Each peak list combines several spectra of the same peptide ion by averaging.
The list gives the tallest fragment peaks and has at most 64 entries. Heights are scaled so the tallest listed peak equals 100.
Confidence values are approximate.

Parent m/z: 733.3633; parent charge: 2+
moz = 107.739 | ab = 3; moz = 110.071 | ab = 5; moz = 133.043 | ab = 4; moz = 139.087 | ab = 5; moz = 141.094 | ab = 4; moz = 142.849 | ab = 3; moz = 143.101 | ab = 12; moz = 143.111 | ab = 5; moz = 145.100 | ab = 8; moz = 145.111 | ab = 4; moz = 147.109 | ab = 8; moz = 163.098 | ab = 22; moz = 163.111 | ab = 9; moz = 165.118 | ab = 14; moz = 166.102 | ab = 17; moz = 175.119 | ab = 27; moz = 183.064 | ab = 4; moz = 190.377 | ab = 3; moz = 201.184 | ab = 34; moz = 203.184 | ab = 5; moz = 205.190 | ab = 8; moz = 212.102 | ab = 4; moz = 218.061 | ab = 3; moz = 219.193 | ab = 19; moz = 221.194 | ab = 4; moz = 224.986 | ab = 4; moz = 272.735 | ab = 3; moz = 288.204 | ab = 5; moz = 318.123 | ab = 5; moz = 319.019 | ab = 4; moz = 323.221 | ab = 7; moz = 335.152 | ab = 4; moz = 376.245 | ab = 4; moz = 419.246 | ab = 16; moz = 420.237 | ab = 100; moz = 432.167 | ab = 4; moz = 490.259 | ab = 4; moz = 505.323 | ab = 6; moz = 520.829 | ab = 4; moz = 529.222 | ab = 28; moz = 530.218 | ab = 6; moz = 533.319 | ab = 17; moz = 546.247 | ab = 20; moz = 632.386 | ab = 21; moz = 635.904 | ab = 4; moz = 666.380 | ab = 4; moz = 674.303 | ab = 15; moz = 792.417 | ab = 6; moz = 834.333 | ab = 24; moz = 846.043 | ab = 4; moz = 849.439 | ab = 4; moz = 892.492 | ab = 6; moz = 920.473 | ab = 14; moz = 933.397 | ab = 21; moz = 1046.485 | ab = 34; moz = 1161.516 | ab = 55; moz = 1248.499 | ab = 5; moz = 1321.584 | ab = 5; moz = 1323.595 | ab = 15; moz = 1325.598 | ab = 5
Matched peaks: y1 at 175.119 | y2 at 335.152 | y4 at 546.247 | y6 at 674.303 | y7 at 834.333 | y8 at 933.397 | y9 at 1046.485 | b1 at 420.237 | b2 at 533.319 | b3 at 632.386 | b4 at 792.417 | b5 at 849.439 | b6 at 920.473 | y2-NH3 at 318.123 | y3-NH3 at 432.167 | y4-NH3 at 529.222 | a2 at 505.323 | a6 at 892.492 | int(PN) at 212.102 | int(C[+57.0215]G) at 218.061 | imm C(cam) at 133.043 | y4-NH3 isotope at 530.218
Top hit: [+304.2054]-DIVC[+57.0215]GAPNC[+57.0215]R 0.99
Elemental formula: C52[13C]7H100N19[15N]O19S2
Theoretical neutral mass: 1464.7120 Da
Share of listed intensity explained: 52%
Protein: Phenylalanine--tRNA ligase beta subunit (pheT, P07395)
Location: 76-85
Taxon: Escherichia coli
Residues the ladder does not order: P7-N8

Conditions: Source species: Escherichia coli. Fragmentation was carried out by HCD.